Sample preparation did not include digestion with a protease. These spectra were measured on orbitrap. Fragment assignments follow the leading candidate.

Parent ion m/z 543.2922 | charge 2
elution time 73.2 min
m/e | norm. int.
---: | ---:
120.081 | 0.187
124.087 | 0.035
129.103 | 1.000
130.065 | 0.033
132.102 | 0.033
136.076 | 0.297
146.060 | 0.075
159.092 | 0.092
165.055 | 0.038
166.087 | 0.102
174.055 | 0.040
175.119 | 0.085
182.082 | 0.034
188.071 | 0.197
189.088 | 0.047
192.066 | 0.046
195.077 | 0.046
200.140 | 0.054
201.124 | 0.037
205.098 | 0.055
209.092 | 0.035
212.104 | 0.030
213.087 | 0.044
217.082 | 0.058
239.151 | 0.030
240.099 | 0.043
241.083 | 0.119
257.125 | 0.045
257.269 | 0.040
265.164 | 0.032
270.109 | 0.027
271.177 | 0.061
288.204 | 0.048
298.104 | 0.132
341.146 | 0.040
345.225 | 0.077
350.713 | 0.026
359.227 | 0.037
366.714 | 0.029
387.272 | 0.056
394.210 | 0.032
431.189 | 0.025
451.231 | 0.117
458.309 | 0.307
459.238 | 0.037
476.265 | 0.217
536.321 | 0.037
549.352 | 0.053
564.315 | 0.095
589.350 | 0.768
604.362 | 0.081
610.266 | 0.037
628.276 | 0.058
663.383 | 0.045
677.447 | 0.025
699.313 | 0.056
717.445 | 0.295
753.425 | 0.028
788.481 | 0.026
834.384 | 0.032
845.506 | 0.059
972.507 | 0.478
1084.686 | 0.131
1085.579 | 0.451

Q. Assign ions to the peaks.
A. 132.102 = y1 +L | 288.204 = y2 +R | 387.272 = y3 +V | 458.309 = y4 +A | 589.350 = y5 +M | 717.445 = y6 +K | 359.227 = y6^2 | 788.481 = y7 +A | 845.506 = y8 +G | 241.083 = b2 +(-17.03)-QE | 298.104 = b3 +G | 628.276 = b6 +AKM | 699.313 = b7 +A | 271.177 = y2-NH3 | 350.713 = y6-NH3^2 | 610.266 = b6-H2O | 213.087 = a2 | 270.109 = a3 | 1085.579 = precursor

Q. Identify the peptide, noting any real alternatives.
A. (-17.03)-QEGAKMAVRL (99%)

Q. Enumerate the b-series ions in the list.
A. b2, b3, b6 and b7.

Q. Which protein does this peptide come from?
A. Junction plakoglobin (JUP, P14923), residues 257 to 266 (not unique: other genes encoding it, 1).

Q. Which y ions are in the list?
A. y1, y2, y3, y4, y5, y6, y7 and y8.